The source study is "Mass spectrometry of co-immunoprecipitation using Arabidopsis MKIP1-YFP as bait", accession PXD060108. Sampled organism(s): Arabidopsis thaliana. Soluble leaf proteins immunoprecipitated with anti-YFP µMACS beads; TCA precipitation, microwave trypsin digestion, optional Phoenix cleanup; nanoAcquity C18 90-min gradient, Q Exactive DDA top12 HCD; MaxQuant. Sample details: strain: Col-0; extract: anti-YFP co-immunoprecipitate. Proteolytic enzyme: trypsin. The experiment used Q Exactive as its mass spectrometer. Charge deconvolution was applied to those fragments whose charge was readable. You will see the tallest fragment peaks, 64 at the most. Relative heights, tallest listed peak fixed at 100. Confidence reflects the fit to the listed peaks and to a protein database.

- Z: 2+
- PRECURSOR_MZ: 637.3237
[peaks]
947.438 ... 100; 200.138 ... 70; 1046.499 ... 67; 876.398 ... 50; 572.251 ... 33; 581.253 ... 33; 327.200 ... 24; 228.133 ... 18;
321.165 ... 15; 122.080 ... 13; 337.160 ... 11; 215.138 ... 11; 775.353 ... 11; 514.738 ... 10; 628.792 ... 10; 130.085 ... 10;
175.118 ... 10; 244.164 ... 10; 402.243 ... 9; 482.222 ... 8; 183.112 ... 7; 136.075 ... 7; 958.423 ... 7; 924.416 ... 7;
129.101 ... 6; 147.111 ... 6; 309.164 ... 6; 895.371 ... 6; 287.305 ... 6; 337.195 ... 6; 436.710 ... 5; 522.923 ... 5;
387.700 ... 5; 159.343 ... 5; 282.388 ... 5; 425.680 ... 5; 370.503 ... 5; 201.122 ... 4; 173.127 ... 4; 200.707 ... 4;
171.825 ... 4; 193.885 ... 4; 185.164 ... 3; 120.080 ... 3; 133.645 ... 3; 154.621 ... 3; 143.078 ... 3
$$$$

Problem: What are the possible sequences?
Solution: NLVATEEDINR
P(correct): 99%

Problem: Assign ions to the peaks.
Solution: 175.118 (y1); 200.138 (a2); 228.133 (b2); 327.200 (b3); 402.243 (y3); 775.353 (y6); 876.398 (y7); 947.438 (y8); 1046.499 (y9)

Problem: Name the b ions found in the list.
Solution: b2 and b3.

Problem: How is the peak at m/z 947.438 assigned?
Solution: The peak at m/z 947.438 is assigned to y8, which represents the last 8 residues (ATEEDINR), charge 1+.

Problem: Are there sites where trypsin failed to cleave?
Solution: There are none.

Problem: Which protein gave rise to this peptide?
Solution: Protein CROWDED NUCLEI 4 (CRWN4, Q9FLH0), residues 436 to 446 (not unique: other genes encoding it, 1).